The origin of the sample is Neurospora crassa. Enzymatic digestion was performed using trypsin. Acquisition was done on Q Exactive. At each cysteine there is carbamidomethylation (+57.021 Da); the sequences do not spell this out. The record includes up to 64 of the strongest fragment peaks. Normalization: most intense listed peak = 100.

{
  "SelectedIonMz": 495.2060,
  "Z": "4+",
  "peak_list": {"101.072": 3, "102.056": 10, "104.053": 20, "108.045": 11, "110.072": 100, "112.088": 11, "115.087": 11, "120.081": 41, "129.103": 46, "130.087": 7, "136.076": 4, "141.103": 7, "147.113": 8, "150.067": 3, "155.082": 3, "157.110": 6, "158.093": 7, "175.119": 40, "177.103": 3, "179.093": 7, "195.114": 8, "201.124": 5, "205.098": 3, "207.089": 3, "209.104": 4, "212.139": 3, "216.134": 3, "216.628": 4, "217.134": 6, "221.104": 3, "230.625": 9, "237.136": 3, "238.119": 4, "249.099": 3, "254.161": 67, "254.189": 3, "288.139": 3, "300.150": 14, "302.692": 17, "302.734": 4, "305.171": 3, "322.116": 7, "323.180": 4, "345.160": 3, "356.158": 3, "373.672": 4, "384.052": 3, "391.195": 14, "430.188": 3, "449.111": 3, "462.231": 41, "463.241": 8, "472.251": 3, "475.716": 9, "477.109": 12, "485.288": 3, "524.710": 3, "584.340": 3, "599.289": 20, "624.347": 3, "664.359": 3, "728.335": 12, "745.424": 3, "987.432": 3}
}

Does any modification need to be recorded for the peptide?
Yes. Mods: phosphorylation on S3.

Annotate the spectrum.
110.07 Imm-H, 254.16 b2, 462.23 y4, 120.08 Imm-F, 175.12 y1, 599.29 y5, 104.05 Imm-M, 300.15 y5++, 391.20 y3, 728.34 y6, 112.09 Imm-R-NH3, 102.06 Imm-E, 230.63 b4-H3PO4++, 475.72 b9-H3PO4++, 158.09 y1-NH3, 157.11 y1-H2O, 373.67 b7-H3PO4++, 209.10 internal HA, 323.18 b3-H3PO4, 177.10 internal GF-CO, 430.19 y7++, 987.43 y9, 524.71 b9++, 356.16 y6-NH3++, 237.14 b2-NH3, 205.10 internal GF, 288.14 b5-H3PO4++, 345.16 b6-H3PO4++

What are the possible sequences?
RPS[+79.9663]HDNGFGAMEHASER
Posterior probability: 99%
Other possibilities: -

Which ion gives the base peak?
m/z 110.072 is assigned as Imm-H, that is, the immonium ion of histidine.

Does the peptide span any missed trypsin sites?
No, none.

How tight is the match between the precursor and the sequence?
theoretical_mz=495.2060; error=0.0 ppm.

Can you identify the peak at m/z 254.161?
m/z 254.161 is identified as b2, representing the first 2 residues (RP), charge 1+.